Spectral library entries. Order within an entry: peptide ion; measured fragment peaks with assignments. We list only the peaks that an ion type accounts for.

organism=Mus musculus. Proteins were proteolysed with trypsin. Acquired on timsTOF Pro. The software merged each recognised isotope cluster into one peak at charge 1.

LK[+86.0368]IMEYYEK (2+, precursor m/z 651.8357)
[276.154, 1] <y2+>
[300.226, 4] <a2+>
[311.197, 1] <b2-NH3+>
[328.222, 13] <b2+>
[439.219, 2] <y3+>
[441.307, 7] <b3+>
[572.344, 2] <b4+>
[602.279, 6] <y4+>
[731.323, 9] <y5+>
[862.364, 33] <y6+>
[975.448, 58] <y7+>
[1189.581, 18] <y8+>
[1302.664, 100] <p+>
Certainty: 0.90